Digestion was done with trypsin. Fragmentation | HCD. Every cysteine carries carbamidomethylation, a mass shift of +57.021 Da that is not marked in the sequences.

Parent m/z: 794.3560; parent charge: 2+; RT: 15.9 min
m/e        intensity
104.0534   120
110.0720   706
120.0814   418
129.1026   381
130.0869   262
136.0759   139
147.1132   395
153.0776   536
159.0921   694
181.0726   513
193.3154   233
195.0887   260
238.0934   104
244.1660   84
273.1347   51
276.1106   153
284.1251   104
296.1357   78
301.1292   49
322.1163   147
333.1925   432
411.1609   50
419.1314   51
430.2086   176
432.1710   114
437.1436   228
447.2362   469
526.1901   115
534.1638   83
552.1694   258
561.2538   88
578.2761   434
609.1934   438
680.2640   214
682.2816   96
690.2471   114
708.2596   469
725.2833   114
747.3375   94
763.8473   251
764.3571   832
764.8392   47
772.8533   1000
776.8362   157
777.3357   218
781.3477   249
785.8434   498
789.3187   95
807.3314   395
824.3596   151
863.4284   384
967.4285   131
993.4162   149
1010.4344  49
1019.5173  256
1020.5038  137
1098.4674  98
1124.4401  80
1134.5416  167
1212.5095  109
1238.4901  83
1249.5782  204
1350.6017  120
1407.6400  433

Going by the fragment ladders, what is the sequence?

The precursor ion (m/z 794.3560, charge 2+) has a neutral mass of 1586.697 Da.

Series: y; read from: C-terminus; start: water plus a proton (19.018):
y1 147.1132: +128.0954 = K
y2 333.1925: +186.0793 = W
y3 447.2362: +114.0437 = N
y4 578.2761: +131.0399 = M
y5 764.3571: +186.0810 = W
y6 863.4284: +99.0713 = V
y? 1019.5173: +156.0889 = possibly R, or G + V (order not shown)
y? 1134.5416: +115.0243 = D
y? 1249.5782: +115.0366 = D
y? 1407.6400: +158.0618 = possibly A + S, or G + T (order not shown)
What remains between the final y ion and the whole peptide (MH+)? 180.06 = H with the terminal +43.01

We read the b series from the N-terminus, starting from a proton (1.007):
b1 181.0726: +180.0653 = H with the terminal +43.01
b2 238.0934: +57.0208 = G
b? 725.2833: +487.1899 = residues left unassigned
b? 824.3596: +99.0763 = V
b? 1010.4344: +186.0748 = W

b 238.0934 plus y 1249.5782 differs from the neutral mass plus two protons by 101.04 = T

These singly charged ions give only part of the sequence: (+43.01)-HGTDD(156.0889 Da)VWMNWK.

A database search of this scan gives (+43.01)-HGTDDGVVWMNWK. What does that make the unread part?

156.0889 Da is GV, whose residues add up to 156.090.
Whole peptide: calculated 1586.694 Da, measured 1586.697.

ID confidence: 99%
Matched peaks:
| m/z | ion |
|---|---|
| 147.1132 | y1 |
| 333.1925 | y2 |
| 447.2362 | y3 |
| 578.2761 | y4 |
| 764.3571 | y5 |
| 863.4284 | y6 |
| 1019.5173 | y8 |
| 1134.5416 | y9 |
| 1249.5782 | y10 |
| 1407.6400 | y12 |
| 181.0726 | b1 |
| 238.0934 | b2 |
| 725.2833 | b7 |
| 824.3596 | b8 |
| 1010.4344 | b9 |
| 129.1026 | y1-H2O |
| 130.0869 | y1-NH3 |
| 430.2086 | y3-NH3 |
| 561.2538 | y4-NH3 |
| 747.3375 | y5-NH3 |
| 1238.4901 | b11-NH3 |
| 153.0776 | a1 |
| 785.8434 | prec-NH3(2+) |
| 273.1347 | internal-NW-CO |
| 301.1292 | internal-NW |
| 432.1710 | internal-WMN |
| 104.0534 | immonium M |
| 110.0720 | immonium H |
| 159.0921 | immonium W |